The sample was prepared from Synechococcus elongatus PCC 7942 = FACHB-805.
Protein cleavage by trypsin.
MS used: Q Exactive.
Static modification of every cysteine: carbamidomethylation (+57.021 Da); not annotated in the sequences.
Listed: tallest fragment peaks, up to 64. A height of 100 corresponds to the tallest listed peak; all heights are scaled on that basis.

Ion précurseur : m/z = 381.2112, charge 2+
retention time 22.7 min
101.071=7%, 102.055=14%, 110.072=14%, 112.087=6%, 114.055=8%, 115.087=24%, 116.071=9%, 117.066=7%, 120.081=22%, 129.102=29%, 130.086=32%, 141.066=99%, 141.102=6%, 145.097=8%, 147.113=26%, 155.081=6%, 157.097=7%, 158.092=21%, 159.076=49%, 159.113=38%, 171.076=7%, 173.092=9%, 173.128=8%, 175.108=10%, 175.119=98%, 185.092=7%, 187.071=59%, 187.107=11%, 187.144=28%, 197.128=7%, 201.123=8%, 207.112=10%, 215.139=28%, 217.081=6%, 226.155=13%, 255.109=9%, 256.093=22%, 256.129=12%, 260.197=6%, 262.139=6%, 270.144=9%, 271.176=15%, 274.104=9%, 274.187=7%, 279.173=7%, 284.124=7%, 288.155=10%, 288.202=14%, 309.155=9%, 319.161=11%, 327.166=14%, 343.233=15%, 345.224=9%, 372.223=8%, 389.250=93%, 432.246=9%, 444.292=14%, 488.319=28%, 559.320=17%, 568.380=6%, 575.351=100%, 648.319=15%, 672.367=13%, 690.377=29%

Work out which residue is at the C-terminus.
Arginine [R].

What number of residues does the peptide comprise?
It has 7 residues.

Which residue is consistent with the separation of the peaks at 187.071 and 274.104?
A difference of 87.033 is observed; it matches serine (S), residue mass 87.032.

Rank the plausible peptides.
{"ADSVTIR": "near certain, 99%"}

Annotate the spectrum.
175.119 (y(1)); 288.202 (y(2)); 389.250 (y(3)); 488.319 (y(4)); 575.351 (y(5)); 690.377 (y(6)); 187.071 (b(2)); 274.104 (b(3)); 158.092 (y(1)-NH3); 271.176 (y(2)-NH3); 372.223 (y(3)-NH3); 279.173 (y(5)-H2O^2); 672.367 (y(6)-H2O); 256.093 (b(3)-H2O); 159.076 (a(2)); 159.113 (SV-CO internal); 173.128 (VT-CO internal); 187.107 (SV internal); 187.144 (TI-CO internal); 197.128 (TI-H2O internal); 201.123 (VT internal); 215.139 (TI internal); 270.144 (SVT-H2O internal); 288.155 (SVT internal); 112.087 (Imm-R-NH3)